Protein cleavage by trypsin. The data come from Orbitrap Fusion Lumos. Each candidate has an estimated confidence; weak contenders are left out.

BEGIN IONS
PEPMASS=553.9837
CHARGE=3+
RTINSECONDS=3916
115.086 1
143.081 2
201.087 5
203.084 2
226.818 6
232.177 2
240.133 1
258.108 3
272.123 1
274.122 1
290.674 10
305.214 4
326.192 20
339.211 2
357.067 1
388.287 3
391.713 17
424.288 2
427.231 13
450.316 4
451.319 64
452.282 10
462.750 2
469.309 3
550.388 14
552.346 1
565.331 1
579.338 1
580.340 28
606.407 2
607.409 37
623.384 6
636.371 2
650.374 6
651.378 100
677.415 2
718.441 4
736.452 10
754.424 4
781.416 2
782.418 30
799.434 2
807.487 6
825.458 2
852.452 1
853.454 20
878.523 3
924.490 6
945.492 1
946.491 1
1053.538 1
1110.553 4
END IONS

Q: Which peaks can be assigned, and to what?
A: b3+ 651.38; y1+ 451.32; y3+ 607.41; b4+ 782.42; b2+ 580.34; b5+ 853.45; y2+ 550.39; b1+ 452.28; y4+ 736.45; b6+ 924.49; y5+ 807.49; a3+ 623.38; AE internal 201.09; intact tag 305.21; a4+ 754.42; b8+ 1110.55; y4-H2O+ 718.44; AEG internal 258.11; y6+ 878.52; AM internal 203.08; AA internal 143.08; a1+ 424.29; a5+ 825.46; AMA internal 274.12; AA-CO internal 115.09; b7+ 1053.54; AAE internal 272.12; a2+ 552.35

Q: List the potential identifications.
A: [TMTpro]-FQAMAAEGVK[TMTpro]
Estimated confidence: almost certain
Could also be: none in contention

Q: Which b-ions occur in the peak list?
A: b1, b2, b3, b4, b5, b6, b7 and b8.

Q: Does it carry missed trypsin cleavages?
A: No missed sites.

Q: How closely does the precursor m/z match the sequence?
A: The calculated m/z is 553.9843, so the error is -1.1 ppm.

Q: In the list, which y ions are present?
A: y1, y2, y3, y4, y5 and y6.